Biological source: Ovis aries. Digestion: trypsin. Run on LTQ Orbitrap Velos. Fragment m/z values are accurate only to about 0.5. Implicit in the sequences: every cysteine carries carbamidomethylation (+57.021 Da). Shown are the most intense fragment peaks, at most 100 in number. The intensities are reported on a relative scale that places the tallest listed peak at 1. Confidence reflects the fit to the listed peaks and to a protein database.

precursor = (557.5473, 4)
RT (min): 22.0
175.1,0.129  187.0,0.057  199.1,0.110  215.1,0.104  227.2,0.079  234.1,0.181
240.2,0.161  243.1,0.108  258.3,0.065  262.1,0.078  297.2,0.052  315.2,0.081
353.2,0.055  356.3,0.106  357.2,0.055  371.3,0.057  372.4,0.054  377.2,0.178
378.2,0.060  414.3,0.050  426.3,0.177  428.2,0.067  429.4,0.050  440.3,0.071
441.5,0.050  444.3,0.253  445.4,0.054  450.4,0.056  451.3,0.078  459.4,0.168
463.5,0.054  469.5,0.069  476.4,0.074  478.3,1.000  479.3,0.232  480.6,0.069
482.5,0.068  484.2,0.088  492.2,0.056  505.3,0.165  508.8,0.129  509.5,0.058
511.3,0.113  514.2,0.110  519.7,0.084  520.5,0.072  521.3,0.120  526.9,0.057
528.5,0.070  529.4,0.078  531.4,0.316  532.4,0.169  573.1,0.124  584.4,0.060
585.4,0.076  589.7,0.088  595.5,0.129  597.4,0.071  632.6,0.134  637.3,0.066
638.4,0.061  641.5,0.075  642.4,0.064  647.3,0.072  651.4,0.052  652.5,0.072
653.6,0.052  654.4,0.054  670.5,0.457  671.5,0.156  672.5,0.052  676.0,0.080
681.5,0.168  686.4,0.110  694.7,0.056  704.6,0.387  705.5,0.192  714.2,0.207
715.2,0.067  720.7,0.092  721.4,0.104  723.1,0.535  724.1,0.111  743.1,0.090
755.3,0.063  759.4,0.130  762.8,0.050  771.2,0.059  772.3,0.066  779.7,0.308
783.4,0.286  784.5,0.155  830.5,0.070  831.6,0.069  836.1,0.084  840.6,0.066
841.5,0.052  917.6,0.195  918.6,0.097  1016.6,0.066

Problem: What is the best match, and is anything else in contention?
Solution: GEKELLIGNEKVSSGHATTTR, probability 0.99

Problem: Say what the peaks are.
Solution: y4 at 478.3; y14^2+ at 723.1; b6 at 670.5; y5-18 at 531.4; y15^2+ at 779.7; b7 at 783.4; b4 at 444.3; y4 iso1 at 479.3; y3 at 377.2; b4-18 at 426.3; y9^2+ at 459.4; b6 iso1 at 671.5; b7 iso1 at 784.5; y10^2+ at 508.8; y1 at 175.1; y11^2+ at 573.1; y6 at 686.4; b14^2+ at 743.1; y16^2+ at 836.1; b3 at 315.2; y8 at 830.5; y10 at 1016.6; y12^2+ at 637.3; y2-18 at 258.3; y3 iso1 at 378.2; b2 at 187.0; b4 iso1 at 445.4; b3-18 at 297.2

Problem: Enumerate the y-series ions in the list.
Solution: y1, y3, y4, y6, y8, y9, y10, y11, y12, y14, y15 and y16.

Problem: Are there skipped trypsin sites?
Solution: Missed after K3 and K11; count 2.